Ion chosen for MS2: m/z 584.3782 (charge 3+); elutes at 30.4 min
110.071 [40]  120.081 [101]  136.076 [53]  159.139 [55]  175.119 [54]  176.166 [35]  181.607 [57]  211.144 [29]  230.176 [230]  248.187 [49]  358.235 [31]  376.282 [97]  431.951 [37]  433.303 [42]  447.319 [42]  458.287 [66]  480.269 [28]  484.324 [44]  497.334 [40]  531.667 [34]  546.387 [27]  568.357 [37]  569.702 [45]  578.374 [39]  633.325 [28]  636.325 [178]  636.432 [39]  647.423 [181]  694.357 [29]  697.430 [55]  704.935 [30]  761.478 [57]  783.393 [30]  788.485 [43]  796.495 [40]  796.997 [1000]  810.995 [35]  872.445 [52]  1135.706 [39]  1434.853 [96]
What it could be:
- (+229.16)-LDGK(+229.16)PLLTGK(+229.16) with a sodium ion in place of a proton (+21.982 Da) (unlocalised) (prob. 0.40)
Fragment matches:
* 376.282 = y_1
* 433.303 = y_2
* 647.423 = y_4
* 636.432 = y_8++
* 704.935 = y_9++
* 480.269 = b_2
* 578.374 = precursor-H2O+++

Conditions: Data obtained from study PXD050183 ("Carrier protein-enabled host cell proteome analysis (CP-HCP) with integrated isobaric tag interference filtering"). The sample comes from Escherichia coli. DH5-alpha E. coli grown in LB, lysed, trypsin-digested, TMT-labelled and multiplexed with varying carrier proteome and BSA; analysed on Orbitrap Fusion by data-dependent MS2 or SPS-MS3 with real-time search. Sample details: strain: DH5-alpha; material: cell lysate digest; medium: LB broth. Proteolytic enzyme: trypsin. MS/MS on Orbitrap Fusion, fragmentation by HCD.